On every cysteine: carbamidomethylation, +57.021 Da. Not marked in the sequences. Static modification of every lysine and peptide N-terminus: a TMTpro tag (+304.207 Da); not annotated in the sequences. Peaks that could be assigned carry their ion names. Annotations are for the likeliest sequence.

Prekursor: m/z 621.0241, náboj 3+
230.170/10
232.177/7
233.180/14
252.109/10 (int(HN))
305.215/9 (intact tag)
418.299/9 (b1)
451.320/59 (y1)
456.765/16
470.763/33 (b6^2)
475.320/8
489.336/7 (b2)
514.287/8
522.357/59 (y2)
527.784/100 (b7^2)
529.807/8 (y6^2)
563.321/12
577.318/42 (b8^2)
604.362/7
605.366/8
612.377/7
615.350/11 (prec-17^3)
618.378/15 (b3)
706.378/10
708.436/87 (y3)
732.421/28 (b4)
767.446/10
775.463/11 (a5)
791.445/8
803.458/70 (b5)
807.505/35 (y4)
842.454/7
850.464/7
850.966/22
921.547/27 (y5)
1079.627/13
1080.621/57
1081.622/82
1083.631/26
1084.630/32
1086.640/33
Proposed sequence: LAENAHNVWAK
Conf.: firm, 99%
Also possible: none close
Modifications: only the fixed ones
Theoretical neutral mass: 1860.0503 Da
Precursor error: +0.1 ppm
Protein: Ryanodine receptor 3 (Ryr3, A2AGL3)
Residues: 986-996

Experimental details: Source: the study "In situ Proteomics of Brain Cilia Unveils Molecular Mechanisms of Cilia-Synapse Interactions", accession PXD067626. Sample organism: Mus musculus. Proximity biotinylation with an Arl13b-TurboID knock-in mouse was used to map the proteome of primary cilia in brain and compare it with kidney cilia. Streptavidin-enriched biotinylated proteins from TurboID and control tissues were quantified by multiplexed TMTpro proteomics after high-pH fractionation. The peptides result from digestion with trypsin. Fragmentation = HCD.